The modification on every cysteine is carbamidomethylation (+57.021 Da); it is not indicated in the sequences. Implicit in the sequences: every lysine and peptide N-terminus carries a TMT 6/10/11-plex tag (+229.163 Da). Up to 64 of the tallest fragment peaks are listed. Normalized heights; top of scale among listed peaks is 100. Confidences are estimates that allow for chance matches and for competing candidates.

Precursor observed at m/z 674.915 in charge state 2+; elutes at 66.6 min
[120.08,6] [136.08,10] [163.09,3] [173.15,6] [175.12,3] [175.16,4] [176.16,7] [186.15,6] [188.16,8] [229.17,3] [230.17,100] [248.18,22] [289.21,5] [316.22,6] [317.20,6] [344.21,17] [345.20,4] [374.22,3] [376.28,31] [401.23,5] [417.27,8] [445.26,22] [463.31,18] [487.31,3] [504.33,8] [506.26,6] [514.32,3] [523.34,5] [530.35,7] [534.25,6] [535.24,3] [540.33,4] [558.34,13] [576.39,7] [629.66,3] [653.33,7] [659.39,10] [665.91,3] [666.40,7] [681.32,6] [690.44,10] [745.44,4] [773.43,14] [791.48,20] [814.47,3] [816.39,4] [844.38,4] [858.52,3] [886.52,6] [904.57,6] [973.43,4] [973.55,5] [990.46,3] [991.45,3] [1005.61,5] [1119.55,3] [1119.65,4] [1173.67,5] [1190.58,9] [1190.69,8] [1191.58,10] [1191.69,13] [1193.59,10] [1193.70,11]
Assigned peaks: 376.28: y1, 463.31: y2, 576.39: y3, 690.44: y4, 791.48: y5, 904.57: y6, 1005.61: y7, 344.21: b1, 445.26: b2, 558.34: b3, 659.39: b4, 773.43: b5, 886.52: b6, 973.55: b7, 540.33: b3-H2O, 316.22: a1, 417.27: a2, 530.35: a3, 745.44: a5, 858.52: a6, 665.91: parent-H2O++, 666.40: parent-NH3++, 230.17: intact tag
ID: NTITNLSK
Conf.: very high
Competing matches: none in contention
Modifications: only the fixed ones
Molecular formula: C53[13C]8H107N13[15N]2O18
Calculated monoisotopic mass: 1347.8128 Da
Matched intensity: 57%
Taxon: Mus musculus
Precursor neutral mass: 1347.815 Da
Stretches of unproven order: none
Probable co-eluting peptide: SGCFYQK/2 at m/z 674.36, with 374.22: b2, 504.33: y2, 534.25: b3, 681.32: b4, 814.47: y4, 844.38: b5

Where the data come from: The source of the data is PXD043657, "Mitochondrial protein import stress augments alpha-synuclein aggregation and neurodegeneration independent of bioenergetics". The specimen is from Mus musculus. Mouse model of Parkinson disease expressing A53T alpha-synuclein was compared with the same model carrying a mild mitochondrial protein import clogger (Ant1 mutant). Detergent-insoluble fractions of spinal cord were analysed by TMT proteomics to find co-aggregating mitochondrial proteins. For digestion, trypsin was used. Run on Orbitrap Fusion Lumos.